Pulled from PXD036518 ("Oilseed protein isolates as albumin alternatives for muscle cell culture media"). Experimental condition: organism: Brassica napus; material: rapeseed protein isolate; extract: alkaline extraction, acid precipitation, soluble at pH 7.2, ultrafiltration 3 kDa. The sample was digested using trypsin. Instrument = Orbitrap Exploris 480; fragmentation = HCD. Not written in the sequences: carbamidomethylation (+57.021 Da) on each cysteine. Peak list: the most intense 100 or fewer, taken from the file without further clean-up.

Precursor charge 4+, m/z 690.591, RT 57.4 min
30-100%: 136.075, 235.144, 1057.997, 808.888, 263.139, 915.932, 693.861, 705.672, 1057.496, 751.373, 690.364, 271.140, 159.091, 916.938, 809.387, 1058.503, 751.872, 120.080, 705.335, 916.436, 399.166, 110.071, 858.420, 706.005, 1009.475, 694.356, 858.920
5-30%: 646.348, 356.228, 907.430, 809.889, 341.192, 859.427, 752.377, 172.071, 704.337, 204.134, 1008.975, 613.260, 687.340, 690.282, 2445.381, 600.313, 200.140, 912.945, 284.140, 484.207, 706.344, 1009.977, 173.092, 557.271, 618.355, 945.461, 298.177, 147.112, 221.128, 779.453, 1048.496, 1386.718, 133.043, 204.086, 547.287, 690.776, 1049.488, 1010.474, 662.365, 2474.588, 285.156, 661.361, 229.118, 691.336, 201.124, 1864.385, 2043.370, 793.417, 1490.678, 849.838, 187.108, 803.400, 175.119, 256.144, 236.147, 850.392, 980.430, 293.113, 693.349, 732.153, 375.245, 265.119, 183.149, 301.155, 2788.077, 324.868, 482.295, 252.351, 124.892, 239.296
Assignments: 147.112: y1 | 204.134: y2 | 341.192: y3 | 557.271: y5 | 704.337: y6 | 803.400: y7 | 1386.718: y12 | 693.861: y12²⁺ | 751.373: y13²⁺ | 808.888: y14²⁺ | 858.420: y15²⁺ | 915.932: y16²⁺ | 1008.975: y17²⁺ | 1057.496: y18²⁺ | 705.335: y18³⁺ | 263.139: b2 | 646.348: b6 | 187.108: y2-NH3 | 907.430: y16-NH3²⁺ | 1048.496: y18-H2O²⁺ | 235.144: a2 | 172.071: internal GN | 256.144: internal PW-CO | 271.140: internal VGN | 284.140: internal PW | 285.156: internal GNL | 399.166: internal PWD | 613.260: internal PWDVD | 110.071: immonium H | 120.080: immonium F | 136.075: immonium Y | 159.091: immonium W | 236.147: a2 isotope | 705.672: y18³⁺ isotope | 706.005: y18³⁺ 2nd isotope | 706.344: y18³⁺ 3rd isotope | 751.872: y13²⁺ isotope | 752.377: y13²⁺ 2nd isotope | 809.387: y14²⁺ isotope | 809.889: y14²⁺ 2nd isotope | 858.920: y15²⁺ isotope | 859.427: y15²⁺ 2nd isotope | 916.436: y16²⁺ isotope | 916.938: y16²⁺ 2nd isotope | 1009.475: y17²⁺ isotope | 1009.977: y17²⁺ 2nd isotope | 1010.474: y17²⁺ 3rd isotope | 1057.997: y18²⁺ isotope | 1058.503: y18²⁺ 2nd isotope
Top hit: VYVGNLPWDVDN[Deamidated]GRLEQVFSEHGK
Confidence: 99%
Chemical formula: C124H183N33O39; Monoisotopic mass: 2758.3351 Da; Bond coverage: 14 of 23; Precursor neutral mass: 2758.335 Da; Residues the ladder does not order: V1-Y2, V3-L6, G13-Q17, S20-E21